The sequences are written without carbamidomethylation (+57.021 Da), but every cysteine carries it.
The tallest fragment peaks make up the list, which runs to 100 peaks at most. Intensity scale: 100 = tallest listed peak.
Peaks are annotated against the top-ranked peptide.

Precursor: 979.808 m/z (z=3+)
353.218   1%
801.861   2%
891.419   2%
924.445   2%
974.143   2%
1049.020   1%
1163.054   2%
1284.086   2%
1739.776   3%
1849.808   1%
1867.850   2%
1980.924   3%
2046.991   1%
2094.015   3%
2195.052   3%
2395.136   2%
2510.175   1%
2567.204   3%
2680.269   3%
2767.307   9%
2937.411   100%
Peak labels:
ion	m/z
y(7)+	891.42
y(14)++	801.86
y(15)+	1739.78
y(16)+	1867.85
y(17)+	1980.92
y(18)+	2094.02
y(19)+	2195.05
y(21)+	2395.14
y(22)+	2510.18
y(23)+	2567.20
y(23)++	1284.09
y(24)+	2680.27
y(25)+	2767.31
b(20)+	2046.99
y(16)-H2O+	1849.81
b(4)-H2O+	353.22
prec-NH3+++	974.14
prec+	2937.41
Possible identities:
1. AVSLGDAETLIQHPASMTHSPYTPEER, probability 90%
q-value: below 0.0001; From protein: L-methionine gamma-lyase (CCNA_03271, A0A0H3CCV9); Position in protein: 336-362; Species: Caulobacter vibrioides

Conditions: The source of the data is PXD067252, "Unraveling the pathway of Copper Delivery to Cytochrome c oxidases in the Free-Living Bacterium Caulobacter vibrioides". The sample is from Caulobacter vibrioides NA1000. Enzyme used for proteolysis: trypsin. What were the spectra measured on? timsTOF Pro.